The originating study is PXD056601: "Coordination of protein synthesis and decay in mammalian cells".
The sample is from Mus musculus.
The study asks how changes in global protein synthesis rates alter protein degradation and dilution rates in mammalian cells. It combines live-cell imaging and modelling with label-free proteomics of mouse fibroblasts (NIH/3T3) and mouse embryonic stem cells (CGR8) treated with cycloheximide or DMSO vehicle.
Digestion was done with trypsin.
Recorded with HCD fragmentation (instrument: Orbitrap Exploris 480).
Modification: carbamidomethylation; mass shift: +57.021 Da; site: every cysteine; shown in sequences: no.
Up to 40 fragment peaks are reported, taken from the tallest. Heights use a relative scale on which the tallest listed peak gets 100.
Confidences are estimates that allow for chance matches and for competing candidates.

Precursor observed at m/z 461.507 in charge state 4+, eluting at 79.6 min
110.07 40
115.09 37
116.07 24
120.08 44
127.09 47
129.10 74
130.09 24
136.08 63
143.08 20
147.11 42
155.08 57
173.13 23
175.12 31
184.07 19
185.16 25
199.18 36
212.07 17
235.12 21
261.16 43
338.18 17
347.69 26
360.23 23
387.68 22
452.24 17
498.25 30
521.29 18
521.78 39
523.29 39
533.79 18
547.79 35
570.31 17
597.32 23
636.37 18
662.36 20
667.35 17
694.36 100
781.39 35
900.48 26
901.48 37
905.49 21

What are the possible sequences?
VTHYKPGDPVILYVNK (0.99)

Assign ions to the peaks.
[(147.11, "y1"), (261.16, "y2"), (360.23, "y3"), (523.29, "y4"), (636.37, "y5"), (338.18, "b3"), (498.25, "b9^2"), (547.79, "b10^2"), (129.10, "y1-18"), (130.09, "y1-17"), (173.13, "a2"), (110.07, "Imm-H"), (136.08, "Imm-Y")]

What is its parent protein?
Transmembrane 9 superfamily member 1 (Tm9sf1, Q9DBU0), residues 33 to 48.

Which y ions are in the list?
y1, y2, y3, y4 and y5.

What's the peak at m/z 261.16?
The ion observed at m/z 261.16 is y2. It represents the last 2 residues (NK), charge 1+.